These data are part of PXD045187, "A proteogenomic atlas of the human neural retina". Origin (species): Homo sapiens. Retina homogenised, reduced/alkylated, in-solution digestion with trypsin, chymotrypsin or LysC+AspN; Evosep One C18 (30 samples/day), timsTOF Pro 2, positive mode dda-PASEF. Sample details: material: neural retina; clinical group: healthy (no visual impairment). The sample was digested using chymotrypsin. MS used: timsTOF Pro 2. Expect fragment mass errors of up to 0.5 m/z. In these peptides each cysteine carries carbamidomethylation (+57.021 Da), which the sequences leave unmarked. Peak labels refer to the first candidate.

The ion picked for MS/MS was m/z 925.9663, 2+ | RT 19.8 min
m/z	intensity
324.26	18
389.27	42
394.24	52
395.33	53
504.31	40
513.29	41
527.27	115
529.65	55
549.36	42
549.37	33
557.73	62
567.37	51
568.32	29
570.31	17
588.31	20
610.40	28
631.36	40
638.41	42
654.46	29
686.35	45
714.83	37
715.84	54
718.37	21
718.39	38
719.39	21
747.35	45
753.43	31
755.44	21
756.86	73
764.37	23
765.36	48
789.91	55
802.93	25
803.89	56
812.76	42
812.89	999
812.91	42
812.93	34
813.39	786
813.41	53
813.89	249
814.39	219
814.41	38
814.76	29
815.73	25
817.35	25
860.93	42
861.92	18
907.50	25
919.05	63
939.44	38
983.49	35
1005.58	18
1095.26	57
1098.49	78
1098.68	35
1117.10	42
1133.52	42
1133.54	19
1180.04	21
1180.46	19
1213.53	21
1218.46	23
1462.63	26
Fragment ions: 389.27 y3 | 631.36 y5 | 718.39 y6 | 983.49 y9 | 1098.49 y10 | 1213.53 y11 | 686.35 y13++ | 714.83 y14++ | 764.37 y15++ | 812.89 y16++ | 324.26 b3 | 567.37 b6 | 638.41 b7 | 753.43 b8 | 1133.52 b12 | 1462.63 b15 | 549.36 b6-H2O | 907.50 b10-H2O | 395.33 a4 | 610.40 a7 | 719.39 y6 13C
Rank 1: LLPVGSADDGAHSQNEKL, confident
Precursor mass error: +0.6 ppm | Bonds covered: 11 of 17 | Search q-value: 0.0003 | From protein: Cytosolic non-specific dipeptidase (CNDP2, Q96KP4) | Taxon: Homo sapiens | Neutral mass: 1849.918 Da | Peptide ends: one end was not made by the enzyme